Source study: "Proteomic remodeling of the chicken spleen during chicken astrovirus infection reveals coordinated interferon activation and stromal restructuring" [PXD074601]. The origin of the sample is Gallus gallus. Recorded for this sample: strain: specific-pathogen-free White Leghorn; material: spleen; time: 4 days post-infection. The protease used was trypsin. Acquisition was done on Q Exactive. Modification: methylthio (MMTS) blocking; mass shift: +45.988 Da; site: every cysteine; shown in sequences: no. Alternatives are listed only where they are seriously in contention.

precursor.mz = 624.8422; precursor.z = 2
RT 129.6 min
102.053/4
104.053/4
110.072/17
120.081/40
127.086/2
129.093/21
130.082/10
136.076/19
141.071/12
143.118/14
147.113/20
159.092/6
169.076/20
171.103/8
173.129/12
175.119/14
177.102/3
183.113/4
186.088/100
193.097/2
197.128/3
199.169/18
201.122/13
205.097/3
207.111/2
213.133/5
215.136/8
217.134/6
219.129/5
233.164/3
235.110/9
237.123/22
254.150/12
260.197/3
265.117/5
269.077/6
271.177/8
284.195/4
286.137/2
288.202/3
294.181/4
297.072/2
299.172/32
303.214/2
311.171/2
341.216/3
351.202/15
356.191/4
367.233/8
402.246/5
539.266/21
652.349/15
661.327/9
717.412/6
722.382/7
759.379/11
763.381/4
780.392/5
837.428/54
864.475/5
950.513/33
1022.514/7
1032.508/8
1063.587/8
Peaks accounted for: 147.113 y1 +K | 294.181 y2 +F | 351.202 y3 +G | 539.266 y5 +GM | 652.349 y6 +L | 837.428 y8 +GQ | 950.513 y9 +L | 1063.587 y10 +L | 186.088 b2 +AN | 299.172 b3 +L | 763.381 y7-NH3 | 271.177 a3 | 177.102 internal GF-CO | 205.097 internal GF | 284.195 internal LLG | 341.216 internal NLL | 356.191 internal GQLG | 104.053 imm. M | 120.081 imm. F
Rank 1: ANLLGQLGMGFK
Confidence: confident, 99%
PTMs: none | Error: +0.2 ppm | Protein: Short-chain specific acyl-CoA dehydrogenase, mitochondrial (ACADS, Q5ZL56) | Position in protein: 255-266 | Organism: Gallus gallus | Order not fixed by the main ion series: A1-N2, G5-Q6, G8-M9